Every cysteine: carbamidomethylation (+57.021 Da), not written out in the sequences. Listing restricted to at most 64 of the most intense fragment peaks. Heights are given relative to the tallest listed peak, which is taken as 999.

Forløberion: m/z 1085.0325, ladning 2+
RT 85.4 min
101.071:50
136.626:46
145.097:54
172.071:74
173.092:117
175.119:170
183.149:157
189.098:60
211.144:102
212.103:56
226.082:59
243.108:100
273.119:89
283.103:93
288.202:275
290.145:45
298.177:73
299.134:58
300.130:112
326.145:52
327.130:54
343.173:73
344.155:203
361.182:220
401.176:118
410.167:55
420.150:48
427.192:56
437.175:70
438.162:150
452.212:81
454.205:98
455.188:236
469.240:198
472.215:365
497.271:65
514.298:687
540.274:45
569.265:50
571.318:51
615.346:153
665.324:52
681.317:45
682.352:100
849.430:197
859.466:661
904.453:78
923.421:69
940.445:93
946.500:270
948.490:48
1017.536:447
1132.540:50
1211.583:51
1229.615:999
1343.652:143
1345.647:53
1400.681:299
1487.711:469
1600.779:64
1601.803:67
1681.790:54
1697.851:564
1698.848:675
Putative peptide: ATGNQPISGNPDASPFTPELR, secure, 99%
Precursor error: +0.3 ppm
Protein match: Uncharacterized protein (D9Q98_002484, A0A9D4YZE3)
Protein's organism: Chlorella vulgaris
Measured neutral mass: 2168.050 Da
Order not fixed by the main ion series: A1-T2, G3-N4, P11-D12, P15-F16, P18-E19
Peak annotations: imm. Q (101.07) | a2 (145.10) | int(GN) (172.07) | b2 (173.09) | y1 (175.12) | int(PI-CO) (183.15) | int(PI) (211.14) | b3-H2O (212.10) | int(NQ) (243.11) | int(TGN) (273.12) | y2 (288.20) | int(PIS) (298.18) | int(GNQ) (300.13) | b4-H2O (326.15) | b4-NH3 (327.13) | b4 (344.16) | int(TGNQ) (401.18) | b5-H2O (454.21) | b5-NH3 (455.19) | int(PISGN) (469.24) | b5 (472.22) | y4-NH3 (497.27) | y4 (514.30) | b6 (569.27) | y5 (615.35) | b7-NH3 (665.32) | b7 (682.35) | y16^2 (849.43) | y7 (859.47) | y17-H2O^2 (904.45) | b10-NH3 (923.42) | b10 (940.45) | y8 (946.50) | y9 (1017.54) | y11 (1229.62) | y12 (1343.65) | y13 (1400.68) | y14 (1487.71) | y16 (1697.85) | y16 isotope (1698.85)

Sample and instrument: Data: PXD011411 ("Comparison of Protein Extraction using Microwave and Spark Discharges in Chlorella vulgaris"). Origin (species): Chlorella vulgaris. Sample conditions: material: whole cells; treatment: spark discharge; extract: pellet; time: directly processed. Proteins were subjected to digestion with trypsin. The instrument was Q Exactive, and the fragmentation method was HCD.